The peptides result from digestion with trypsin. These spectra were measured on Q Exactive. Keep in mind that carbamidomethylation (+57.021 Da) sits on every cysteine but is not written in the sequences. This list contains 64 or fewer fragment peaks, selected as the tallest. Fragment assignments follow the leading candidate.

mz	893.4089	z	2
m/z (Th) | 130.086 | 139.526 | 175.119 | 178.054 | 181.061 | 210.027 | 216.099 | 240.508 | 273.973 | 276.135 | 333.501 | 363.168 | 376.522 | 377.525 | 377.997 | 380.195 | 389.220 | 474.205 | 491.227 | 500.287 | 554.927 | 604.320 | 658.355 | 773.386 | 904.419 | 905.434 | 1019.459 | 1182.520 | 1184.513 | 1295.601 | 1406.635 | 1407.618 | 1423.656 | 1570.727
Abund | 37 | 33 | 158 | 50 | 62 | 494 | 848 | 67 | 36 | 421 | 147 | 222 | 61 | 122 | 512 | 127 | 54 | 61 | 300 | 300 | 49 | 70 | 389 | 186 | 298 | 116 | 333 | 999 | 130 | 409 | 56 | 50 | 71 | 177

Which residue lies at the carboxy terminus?
R (arginine).

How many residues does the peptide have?
15 amino acid residues.

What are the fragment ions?
175.12 y1 +R; 500.29 y4 +PVE; 658.36 y6 +GT; 773.39 y7 +D; 904.42 y8 +M; 1019.46 y9 +D; 1182.52 y10 +Y; 1295.60 y11 +I; 1423.66 y12 +Q; 1570.73 y13 +F; 216.10 b2 +SQ; 363.17 b3 +F; 491.23 b4 +Q; 604.32 b5 +I; 1406.64 y12-NH3; 474.21 b4-NH3; 276.14 internal-QF; 389.22 internal-FQI

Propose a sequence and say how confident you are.
SQFQIYDMDGTPVER
Certainty: firm, 99%
Not ruled out: none in contention

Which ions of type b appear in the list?
b2, b3, b4 and b5.

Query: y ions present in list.
y1, y4, y6, y7, y8, y9, y10, y11, y12 and y13.